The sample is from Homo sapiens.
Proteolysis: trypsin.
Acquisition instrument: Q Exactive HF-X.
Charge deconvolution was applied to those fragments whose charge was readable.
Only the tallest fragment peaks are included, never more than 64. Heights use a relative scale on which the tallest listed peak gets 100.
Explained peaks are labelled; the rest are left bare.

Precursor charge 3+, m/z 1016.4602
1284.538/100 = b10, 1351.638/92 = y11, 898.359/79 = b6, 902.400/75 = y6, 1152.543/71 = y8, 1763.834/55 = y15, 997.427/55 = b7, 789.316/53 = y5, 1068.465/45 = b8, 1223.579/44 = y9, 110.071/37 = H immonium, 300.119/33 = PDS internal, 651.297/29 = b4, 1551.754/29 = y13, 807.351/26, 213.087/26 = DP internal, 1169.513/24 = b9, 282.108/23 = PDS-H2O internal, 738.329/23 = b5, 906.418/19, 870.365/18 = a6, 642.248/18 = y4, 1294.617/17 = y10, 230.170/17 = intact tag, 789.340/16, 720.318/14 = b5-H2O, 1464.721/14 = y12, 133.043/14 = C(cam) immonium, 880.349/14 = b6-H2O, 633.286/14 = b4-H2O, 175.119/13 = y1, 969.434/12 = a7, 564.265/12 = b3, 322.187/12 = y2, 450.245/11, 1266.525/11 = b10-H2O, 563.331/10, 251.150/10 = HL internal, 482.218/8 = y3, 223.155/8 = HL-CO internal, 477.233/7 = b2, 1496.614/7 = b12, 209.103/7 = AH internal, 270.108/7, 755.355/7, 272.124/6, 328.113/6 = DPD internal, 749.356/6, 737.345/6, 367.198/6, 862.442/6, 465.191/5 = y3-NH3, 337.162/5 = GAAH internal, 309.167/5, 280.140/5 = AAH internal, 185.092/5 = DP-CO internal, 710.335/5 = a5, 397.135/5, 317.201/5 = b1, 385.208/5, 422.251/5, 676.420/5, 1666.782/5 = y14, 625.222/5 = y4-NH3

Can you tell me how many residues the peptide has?
25 residues in total.

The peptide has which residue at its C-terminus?
Arginine, written R.

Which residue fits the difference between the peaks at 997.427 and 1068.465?
The step is 71.038; alanine (A) has residue mass 71.037 and matches it.

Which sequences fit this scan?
{"(+229.16)-SC(+57.02)SSSC(+57.02)VATDPDSIGAAHLIFC(+57.02)C(+57.02)FR": "confident"}

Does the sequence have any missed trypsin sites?
No, none.